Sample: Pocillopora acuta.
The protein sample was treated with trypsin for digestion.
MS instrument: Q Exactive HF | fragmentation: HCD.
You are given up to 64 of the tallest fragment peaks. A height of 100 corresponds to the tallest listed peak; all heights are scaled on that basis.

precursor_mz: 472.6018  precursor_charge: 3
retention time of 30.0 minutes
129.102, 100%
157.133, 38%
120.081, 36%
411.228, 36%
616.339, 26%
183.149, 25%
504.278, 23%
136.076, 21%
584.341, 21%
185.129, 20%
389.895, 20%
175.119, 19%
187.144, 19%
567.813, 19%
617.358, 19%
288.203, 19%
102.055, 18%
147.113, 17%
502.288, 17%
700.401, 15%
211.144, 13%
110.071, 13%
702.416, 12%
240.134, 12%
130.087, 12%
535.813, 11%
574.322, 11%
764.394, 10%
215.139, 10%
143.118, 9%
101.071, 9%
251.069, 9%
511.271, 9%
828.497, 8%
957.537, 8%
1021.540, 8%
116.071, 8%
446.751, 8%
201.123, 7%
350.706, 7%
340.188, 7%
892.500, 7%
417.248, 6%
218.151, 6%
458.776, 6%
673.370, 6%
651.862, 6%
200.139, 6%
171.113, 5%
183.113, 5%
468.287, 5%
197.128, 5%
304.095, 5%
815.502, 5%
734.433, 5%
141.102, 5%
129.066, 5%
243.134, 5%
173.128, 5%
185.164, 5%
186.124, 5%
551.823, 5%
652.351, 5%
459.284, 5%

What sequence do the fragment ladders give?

Precursor m/z 472.6018, charge 3+, neutral mass 1414.784 Da.

y series, reading in from the C-terminus, initial value water plus a proton (19.018):
y1 175.119: +156.101 = R
y2 288.203: +113.084 = L/I
y3 417.248: +129.045 = E
y4 504.278: +87.030 = S
y5 617.358: +113.080 = L/I
y6 764.394: +147.036 = M(+15.99)
y7 892.500: +128.106 = K
y8 1021.540: +129.040 = E
Taking the last y ion from MH+ leaves 394.25 = a gap that this step does not resolve

That gives <gap 394.25>EKM[+15.9949]LSELR; these steps do not settle the rest. L = Leu or Ile.

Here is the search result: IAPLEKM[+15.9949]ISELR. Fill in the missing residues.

IAPL weighs 394.258, for the gap of 394.25.
Its calculated mass is 1414.785 Da, and the precursor gives 1414.784.

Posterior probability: 0.99
Ion assignments:
102.055: E immonium
157.133: a2
175.119: y1
185.129: b2
288.203: y2
340.188: int PLE
411.228: y10+++
417.248: y3
446.751: y7++
504.278: y4
511.271: y8++
535.813: y9-CH4SO++
567.813: y9++
584.341: y10-CH4SO++
616.339: y10++
617.358: y5
651.862: y11++
700.401: y6-CH4SO
764.394: y6
828.497: y7-CH4SO
892.500: y7
957.537: y8-CH4SO
1021.540: y8